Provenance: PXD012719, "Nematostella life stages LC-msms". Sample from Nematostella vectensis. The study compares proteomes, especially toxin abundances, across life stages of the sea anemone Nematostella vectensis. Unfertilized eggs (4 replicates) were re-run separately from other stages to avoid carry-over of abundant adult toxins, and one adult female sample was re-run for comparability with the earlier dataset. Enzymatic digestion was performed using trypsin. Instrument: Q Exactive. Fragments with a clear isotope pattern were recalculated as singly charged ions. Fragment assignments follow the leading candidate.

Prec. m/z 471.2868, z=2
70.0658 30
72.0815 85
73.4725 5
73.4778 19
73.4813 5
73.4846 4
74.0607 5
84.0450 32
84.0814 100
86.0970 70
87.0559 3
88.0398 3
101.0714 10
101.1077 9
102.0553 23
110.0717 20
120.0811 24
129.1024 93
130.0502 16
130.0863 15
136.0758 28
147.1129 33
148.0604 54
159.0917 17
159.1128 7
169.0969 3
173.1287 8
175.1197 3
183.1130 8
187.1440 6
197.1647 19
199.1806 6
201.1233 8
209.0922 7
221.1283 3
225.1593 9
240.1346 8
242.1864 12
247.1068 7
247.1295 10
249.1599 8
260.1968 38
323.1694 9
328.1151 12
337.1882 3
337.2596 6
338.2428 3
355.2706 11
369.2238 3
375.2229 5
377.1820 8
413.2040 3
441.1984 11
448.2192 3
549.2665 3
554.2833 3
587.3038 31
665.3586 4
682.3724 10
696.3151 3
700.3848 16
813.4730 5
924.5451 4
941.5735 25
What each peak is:
84.0814 immonium K-NH3
129.1024 y1-H2O
86.0970 immonium L/I
260.1968 y2
147.1129 y1
587.3038 y5
70.0658 immonium P
700.3848 y6
130.0863 y1-NH3
328.1151 int(PDD)
242.1864 b2
441.1984 int(LPDD)
355.2706 b3
682.3724 b6
101.1077 a1
225.1593 b2-NH3
337.2596 b3-H2O
375.2229 y3
813.4730 y7
338.2428 b3-NH3
88.0398 immonium D
Best hit: KLLPDDIK
Certainty: 99%
Close rivals: none close
PTMs: none; Elemental formula: C43H76N10O13; Monoisotopic mass: 940.5593 Da; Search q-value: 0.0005; Residues the ladder does not order: P4-D5